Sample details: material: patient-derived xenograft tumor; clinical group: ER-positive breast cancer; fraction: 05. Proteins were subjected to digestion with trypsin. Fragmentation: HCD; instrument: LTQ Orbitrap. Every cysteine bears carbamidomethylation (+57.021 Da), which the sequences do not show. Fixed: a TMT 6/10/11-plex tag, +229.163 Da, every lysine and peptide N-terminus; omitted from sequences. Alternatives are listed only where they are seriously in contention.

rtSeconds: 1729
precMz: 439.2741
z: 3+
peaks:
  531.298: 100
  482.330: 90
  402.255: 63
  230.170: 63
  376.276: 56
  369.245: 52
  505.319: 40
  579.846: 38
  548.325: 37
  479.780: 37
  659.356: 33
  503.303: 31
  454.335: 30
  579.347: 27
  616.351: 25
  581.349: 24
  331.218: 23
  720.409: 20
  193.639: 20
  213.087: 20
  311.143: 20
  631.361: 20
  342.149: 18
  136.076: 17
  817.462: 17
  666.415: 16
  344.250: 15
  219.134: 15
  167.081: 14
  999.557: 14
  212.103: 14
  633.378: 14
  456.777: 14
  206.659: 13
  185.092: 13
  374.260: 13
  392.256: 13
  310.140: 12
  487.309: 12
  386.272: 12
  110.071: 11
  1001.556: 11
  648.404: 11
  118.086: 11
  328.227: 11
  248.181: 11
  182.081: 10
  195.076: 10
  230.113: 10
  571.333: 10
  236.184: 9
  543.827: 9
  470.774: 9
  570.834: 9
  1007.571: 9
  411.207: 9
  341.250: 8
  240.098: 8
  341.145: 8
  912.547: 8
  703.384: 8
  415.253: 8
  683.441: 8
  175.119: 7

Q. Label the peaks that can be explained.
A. 376.276 y1 +K; 505.319 y2 +E; 633.378 y3 +Q; 720.409 y4 +S; 817.462 y5 +P; 386.272 b1 +R; 193.639 b1^2+; 683.441 b4 +LPS; 470.774 b6^2+ +QE; 487.309 y2-H2O; 616.351 y3-NH3; 703.384 y4-NH3; 482.330 b2-NH3; 666.415 b4-NH3; 230.170 whole tag

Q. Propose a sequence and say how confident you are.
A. RLPSQEK
Probability: 99%

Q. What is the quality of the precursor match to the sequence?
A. Calc. m/z 439.2748, error -1.6 ppm.